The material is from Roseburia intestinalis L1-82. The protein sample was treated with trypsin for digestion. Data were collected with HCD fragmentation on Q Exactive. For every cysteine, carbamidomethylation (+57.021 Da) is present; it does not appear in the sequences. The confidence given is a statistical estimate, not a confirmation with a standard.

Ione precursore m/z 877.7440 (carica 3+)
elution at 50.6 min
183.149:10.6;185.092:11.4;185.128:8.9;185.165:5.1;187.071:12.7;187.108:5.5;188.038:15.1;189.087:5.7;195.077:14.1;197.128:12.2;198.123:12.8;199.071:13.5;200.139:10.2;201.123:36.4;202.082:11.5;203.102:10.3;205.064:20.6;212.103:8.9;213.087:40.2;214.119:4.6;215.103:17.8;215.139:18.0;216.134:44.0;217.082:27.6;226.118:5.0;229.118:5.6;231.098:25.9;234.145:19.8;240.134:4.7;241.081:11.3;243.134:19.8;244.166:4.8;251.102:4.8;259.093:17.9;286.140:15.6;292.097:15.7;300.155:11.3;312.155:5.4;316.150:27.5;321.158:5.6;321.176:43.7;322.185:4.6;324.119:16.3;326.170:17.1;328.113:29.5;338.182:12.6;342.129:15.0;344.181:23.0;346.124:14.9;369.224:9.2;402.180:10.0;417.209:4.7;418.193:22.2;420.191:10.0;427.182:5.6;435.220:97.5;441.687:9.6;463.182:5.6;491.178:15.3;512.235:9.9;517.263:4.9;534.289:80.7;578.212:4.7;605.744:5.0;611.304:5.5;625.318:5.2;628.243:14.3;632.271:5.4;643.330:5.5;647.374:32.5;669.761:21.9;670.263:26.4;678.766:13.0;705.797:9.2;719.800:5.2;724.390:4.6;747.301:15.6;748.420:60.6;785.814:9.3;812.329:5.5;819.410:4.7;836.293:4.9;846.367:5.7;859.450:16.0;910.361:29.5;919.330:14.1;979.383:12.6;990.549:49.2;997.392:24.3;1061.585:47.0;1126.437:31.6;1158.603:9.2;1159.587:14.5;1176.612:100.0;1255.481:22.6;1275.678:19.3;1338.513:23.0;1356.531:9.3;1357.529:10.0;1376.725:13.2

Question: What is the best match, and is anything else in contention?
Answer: GM[Oxidation]SKPDDYSEETVDAIETLVNSSK
Probability: 0.99
Other contenders: -

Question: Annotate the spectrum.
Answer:
185.09 int(PD-CO)
185.13 int(AI)
187.07 int(DA)
187.11 int(VD-CO)
189.09 int(SE-CO)
197.13 int(TL-H2O)
199.07 int(SE-H2O)
201.12 int(TV)
202.08 int(NS)
203.10 int(ET-CO)
205.06 b2
213.09 int(PD)
214.12 int(VN)
215.10 int(VD)
215.14 int(TL)
216.13 y2-H2O
217.08 int(SE)
231.10 int(ET)
234.15 y2
241.08 int(EE-H2O)
243.13 int(IE)
251.10 int(YS)
259.09 int(EE)
286.14 int(VDA)
292.10 b3
300.16 int(DAI)
316.15 int(TVD)
321.18 y3
326.17 int(IET-H2O)
328.11 int(PDD)
344.18 int(IET)
346.12 int(SEE)
402.18 b4-H2O
417.21 y4-H2O
418.19 y4-NH3
420.19 b4
435.22 y4
491.18 int(PDDY)
517.26 y5-NH3
534.29 y5
578.21 int(PDDYS)
628.24 b11^2+
632.27 b6
647.37 y6
669.76 b12-H2O^2+
670.26 b12-H2O^2+ 13C
678.77 b12^2+
747.30 b7
748.42 y7
785.81 b14^2+
812.33 b15-H2O^2+
846.37 b8-CH4SO
859.45 y8-H2O
910.36 b8
979.38 b9-H2O
990.55 y9
997.39 b9
1061.59 y10
1126.44 b10
1158.60 y11-H2O
1159.59 y11-NH3
1176.61 y11
1255.48 b11
1275.68 y12
1338.51 b12-H2O
1356.53 b12
1357.53 b12 13C
1376.73 y13

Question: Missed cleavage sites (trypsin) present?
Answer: No.

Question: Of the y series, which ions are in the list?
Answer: y2, y3, y4, y5, y6, y7, y9, y10, y11, y12 and y13.